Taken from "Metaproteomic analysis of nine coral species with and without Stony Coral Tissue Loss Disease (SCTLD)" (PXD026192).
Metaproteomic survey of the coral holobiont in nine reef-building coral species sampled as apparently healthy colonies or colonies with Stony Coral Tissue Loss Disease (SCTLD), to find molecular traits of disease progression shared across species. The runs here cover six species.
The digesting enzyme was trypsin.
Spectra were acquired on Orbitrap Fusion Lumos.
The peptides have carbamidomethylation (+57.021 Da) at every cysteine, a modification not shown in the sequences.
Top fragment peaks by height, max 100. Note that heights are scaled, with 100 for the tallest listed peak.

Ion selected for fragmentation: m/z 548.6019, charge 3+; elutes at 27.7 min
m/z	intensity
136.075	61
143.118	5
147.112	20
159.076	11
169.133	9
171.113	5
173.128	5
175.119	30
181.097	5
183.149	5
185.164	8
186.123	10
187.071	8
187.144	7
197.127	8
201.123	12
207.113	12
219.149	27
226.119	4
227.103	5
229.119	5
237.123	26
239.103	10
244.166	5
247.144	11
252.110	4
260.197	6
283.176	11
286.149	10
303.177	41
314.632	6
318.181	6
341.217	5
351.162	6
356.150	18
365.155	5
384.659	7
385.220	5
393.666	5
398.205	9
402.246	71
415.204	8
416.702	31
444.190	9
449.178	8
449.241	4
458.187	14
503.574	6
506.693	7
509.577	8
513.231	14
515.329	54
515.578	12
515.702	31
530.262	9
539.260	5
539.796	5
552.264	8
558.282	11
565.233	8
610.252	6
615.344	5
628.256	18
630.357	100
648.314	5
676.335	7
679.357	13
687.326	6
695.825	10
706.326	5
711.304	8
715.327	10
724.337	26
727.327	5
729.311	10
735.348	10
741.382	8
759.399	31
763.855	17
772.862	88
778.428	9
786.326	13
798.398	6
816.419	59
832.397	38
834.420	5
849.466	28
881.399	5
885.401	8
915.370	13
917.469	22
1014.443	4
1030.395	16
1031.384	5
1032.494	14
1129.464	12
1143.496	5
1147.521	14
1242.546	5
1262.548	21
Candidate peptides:
- VPGKDDDTGEDLVQR | 99%
Theoretical neutral mass: 1642.7798 Da; Explained intensity: 55%; Bond coverage: 14 of 14; Order not shown by the fragments: none
Ions assigned: int(TG) 159.08; a2 169.13; y1 175.12; int(GK) 186.12; int(GE) 187.07; b2 197.13; int(DL-28) 201.12; int(DL) 229.12; int(PGK) 283.18; y2-17 286.15; y2 303.18; int(LVQ) 341.22; y3-17 385.22; int(PGKD) 398.21; y3 402.25; int(PGKDD) 513.23; y4 515.33; y14^3+ 515.58; b11^2+ 565.23; int(PGKDDD) 628.26; y5 630.36; y12^2+ 695.83; y13-18^2+ 715.33; y13^2+ 724.34; b7 727.33; b14^2+ 735.35; y6-18 741.38; y6 759.40; y14-18^2+ 763.86; y14^2+ 772.86; y7 816.42; b9 885.40; y8 917.47; b10 1014.44; y9 1032.49; b11 1129.46; y10 1147.52; b12 1242.55; y11 1262.55